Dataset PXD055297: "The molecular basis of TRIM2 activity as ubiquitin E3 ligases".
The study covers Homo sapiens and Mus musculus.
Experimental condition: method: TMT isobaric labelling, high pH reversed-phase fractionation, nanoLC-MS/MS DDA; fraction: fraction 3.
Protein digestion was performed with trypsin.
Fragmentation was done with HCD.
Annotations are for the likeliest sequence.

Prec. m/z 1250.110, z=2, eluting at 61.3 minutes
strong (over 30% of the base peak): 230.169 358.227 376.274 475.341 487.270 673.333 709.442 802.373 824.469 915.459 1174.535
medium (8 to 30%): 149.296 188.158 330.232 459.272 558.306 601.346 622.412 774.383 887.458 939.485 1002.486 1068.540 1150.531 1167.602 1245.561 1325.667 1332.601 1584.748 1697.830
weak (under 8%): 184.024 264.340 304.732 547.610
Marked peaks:
376.274  y1+ +K[TMT6plex]
475.341  y2+ +V
622.412  y3+ +F
709.442  y4+ +S
824.469  y5+ +D
939.485  y6+ +D
1068.540  y7+ +E
1167.602  y8+ +V
1325.667  y10+ +AS
1584.748  y13+ +SGD
1697.830  y14+ +L
358.227  b1+ +[TMT6plex]-Q
487.270  b2+ +E
558.306  b3+ +A
673.333  b4+ +D
802.373  b5+ +E
915.459  b6+ +L
1002.486  b7+ +S
1174.535  b9+ +GD
1245.561  b10+ +A
1332.601  b11+ +S
330.232  a1+
459.272  a2+
774.383  a5+
887.458  a6+
230.169  intact tag
Candidates:
- [TMT6plex]-QEADELSGDASVEDDSFVK[TMT6plex] [confident, 99%]
Mods: a TMT 6/10/11-plex tag on the N-terminus and a TMT 6/10/11-plex tag on K19
Calculated monoisotopic mass: 2498.2066 Da
Explained intensity: 93%
Cleavages seen: 17 of 18
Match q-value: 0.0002